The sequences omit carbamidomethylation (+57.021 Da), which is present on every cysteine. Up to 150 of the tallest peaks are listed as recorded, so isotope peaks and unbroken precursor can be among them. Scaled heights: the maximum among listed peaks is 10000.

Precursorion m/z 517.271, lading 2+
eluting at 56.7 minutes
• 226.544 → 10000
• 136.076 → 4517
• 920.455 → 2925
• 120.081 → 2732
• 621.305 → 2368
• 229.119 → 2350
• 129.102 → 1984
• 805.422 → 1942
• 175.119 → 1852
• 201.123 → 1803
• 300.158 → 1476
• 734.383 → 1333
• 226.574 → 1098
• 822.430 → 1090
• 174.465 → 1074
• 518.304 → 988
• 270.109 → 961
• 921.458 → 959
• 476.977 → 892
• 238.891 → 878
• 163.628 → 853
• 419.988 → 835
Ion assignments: 920.455 -> y8, 621.305 -> y5, 229.119 -> b2, 805.422 -> y7, 175.119 -> y1, 201.123 -> a2, 300.158 -> b3, 734.383 -> y6, 921.458 -> y8 M+1
Call: IDALTDMVR
How sure: 0.99
Theoretical neutral mass: 1032.5274 Da; Share of listed intensity explained: 38%; Backbone bonds with an ion: 5 of 8; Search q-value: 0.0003; From protein: Protein kinase domain-containing protein (FOMPIDRAFT_1170595, S8DKX1); Location: 141-149; Neutral mass: 1032.527 Da; Stretches of unproven order: T5-V8

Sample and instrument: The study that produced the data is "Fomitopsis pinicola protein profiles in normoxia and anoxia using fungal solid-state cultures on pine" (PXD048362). The sample material stems from Fomitopsis pinicola. Proteins were digested with trypsin. Which instrument? Orbitrap Exploris 480.